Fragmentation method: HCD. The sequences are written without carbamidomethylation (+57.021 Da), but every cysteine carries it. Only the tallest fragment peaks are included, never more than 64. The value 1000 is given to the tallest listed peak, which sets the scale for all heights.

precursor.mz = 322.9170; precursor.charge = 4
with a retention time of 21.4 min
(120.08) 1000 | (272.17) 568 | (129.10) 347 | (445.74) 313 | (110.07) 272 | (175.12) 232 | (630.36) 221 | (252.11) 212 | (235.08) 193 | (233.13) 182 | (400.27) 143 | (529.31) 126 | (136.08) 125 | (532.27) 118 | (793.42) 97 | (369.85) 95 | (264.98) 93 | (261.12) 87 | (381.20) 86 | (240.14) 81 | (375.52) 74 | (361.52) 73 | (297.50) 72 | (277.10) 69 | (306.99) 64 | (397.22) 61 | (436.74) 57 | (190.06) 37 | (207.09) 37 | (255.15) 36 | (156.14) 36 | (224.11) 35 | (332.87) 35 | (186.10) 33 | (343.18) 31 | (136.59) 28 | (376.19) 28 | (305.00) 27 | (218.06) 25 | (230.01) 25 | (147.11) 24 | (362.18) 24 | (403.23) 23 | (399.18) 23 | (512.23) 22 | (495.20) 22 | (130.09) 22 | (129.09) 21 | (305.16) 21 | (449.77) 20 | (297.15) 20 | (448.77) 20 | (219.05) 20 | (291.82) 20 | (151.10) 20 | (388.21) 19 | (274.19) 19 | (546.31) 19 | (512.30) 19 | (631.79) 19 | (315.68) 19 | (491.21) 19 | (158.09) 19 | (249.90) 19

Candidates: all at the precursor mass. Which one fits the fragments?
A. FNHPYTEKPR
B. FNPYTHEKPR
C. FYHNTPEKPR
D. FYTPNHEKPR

FNHPYTEKPR, listed as A. Counting the matched b and y ions gives 14 for A, 7 for B, 6 for C and 6 for D.

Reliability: 99%
Fragment assignments:
y1 +R: 175.12
y2 +P: 272.17
y2^2+: 136.59
y3 +K: 400.27
y4 +E: 529.31
y5 +T: 630.36
y5^2+: 315.68
y6 +Y: 793.42
y6^2+: 397.22
y7^2+ +P: 445.74
y7^3+: 297.50
y8^3+ +H: 343.18
y9^3+ +N: 381.20
b3 +FNH: 399.18
y1-NH3: 158.09
y2-NH3: 255.15
y6-H2O^2+: 388.21
y7-H2O^2+: 436.74
int NH-CO: 224.11
int PY-CO: 233.13
int NH: 252.11
int PY: 261.12
int PYTE: 491.21
int NHPY: 512.23
Imm-H: 110.07
Imm-F: 120.08
Imm-Y: 136.08